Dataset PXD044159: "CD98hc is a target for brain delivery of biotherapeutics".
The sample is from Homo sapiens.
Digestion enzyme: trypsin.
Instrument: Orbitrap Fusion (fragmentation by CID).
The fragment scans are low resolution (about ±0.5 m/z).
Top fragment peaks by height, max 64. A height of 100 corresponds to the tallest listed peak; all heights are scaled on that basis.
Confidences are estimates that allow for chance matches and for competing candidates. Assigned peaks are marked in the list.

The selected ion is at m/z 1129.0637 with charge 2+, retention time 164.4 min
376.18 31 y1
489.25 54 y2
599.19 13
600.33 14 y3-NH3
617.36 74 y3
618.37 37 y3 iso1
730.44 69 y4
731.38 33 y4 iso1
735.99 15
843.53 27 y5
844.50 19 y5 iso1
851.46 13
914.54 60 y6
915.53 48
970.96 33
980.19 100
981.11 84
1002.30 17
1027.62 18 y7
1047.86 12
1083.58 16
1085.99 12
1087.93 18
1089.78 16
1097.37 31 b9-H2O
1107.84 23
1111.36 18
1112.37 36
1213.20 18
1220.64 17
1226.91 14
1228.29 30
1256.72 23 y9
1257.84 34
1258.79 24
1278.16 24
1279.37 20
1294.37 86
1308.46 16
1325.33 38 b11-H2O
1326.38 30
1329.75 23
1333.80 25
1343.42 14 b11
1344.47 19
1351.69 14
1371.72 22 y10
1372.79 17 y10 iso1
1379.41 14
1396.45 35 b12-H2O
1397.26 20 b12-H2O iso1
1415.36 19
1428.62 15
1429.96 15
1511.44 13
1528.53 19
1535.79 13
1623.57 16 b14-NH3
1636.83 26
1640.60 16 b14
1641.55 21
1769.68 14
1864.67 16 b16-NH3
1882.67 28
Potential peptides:
* EFDDDTYDNDIALLQLK[TMT6plex]: 99%
Chemical formula: C97[13C]4H154N21[15N]O36
Monoisotopic mass: 2256.1001 Da
Explained intensity: 39%
Source protein: Tissue-type plasminogen activator (PLAT, P00750)
Protein positions: 397-413
Taxon: Homo sapiens
Neutral mass: 2256.113 Da